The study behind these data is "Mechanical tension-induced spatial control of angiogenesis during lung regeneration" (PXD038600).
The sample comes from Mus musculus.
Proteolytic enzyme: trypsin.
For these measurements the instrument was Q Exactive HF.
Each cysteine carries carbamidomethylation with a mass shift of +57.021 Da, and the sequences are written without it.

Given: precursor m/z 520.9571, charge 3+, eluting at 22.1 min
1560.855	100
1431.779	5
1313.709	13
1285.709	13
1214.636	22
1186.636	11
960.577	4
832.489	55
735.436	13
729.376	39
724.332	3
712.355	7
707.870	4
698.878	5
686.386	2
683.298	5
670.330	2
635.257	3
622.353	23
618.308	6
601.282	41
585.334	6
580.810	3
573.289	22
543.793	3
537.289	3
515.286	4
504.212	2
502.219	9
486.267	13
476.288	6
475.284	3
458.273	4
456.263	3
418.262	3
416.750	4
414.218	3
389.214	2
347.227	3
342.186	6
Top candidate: RGQCVKPLFGAVTK 99%
Theoretical neutral mass: 1559.8606 Da
Precursor error: -7.1 ppm
Backbone bonds with an ion: 11 of 13
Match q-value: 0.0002
Source protein: Fibrillin-1 (Fbn1, Q61554)
Protein positions: 669-682
Precursor neutral mass: 1559.849 Da
Order not shown by the fragments: R1-Q3
Peak annotations:
1560.855	100 [precursor]
1431.779	5 [unassigned]
1313.709	13 [b12]
1285.709	13 [a12]
1214.636	22 [b11]
1186.636	11 [a11]
960.577	4 [y9]
832.489	55 [y8]
735.436	13 [y7]
729.376	39 [b6]
724.332	3 [unassigned]
712.355	7 [b6-NH3]
707.870	4 [b13^2]
698.878	5 [b13-H2O^2]
686.386	2 [unassigned]
683.298	5 [unassigned]
670.330	2 [unassigned]
635.257	3 [unassigned]
622.353	23 [y6]
618.308	6 [unassigned]
601.282	41 [b5]
585.334	6 [int. PLFGAV]
580.810	3 [unassigned]
573.289	22 [a5]
543.793	3 [b9^2]
537.289	3 [unassigned]
515.286	4 [precursor-NH3^3]
504.212	2 [unassigned]
502.219	9 [b4]
486.267	13 [int. PLFGA]
476.288	6 [unassigned]
475.284	3 [y5]
458.273	4 [unassigned]
456.263	3 [unassigned]
418.262	3 [y4]
416.750	4 [y8^2]
414.218	3 [unassigned]
389.214	2 [int. LFGA]
347.227	3 [y3]
342.186	6 [b3]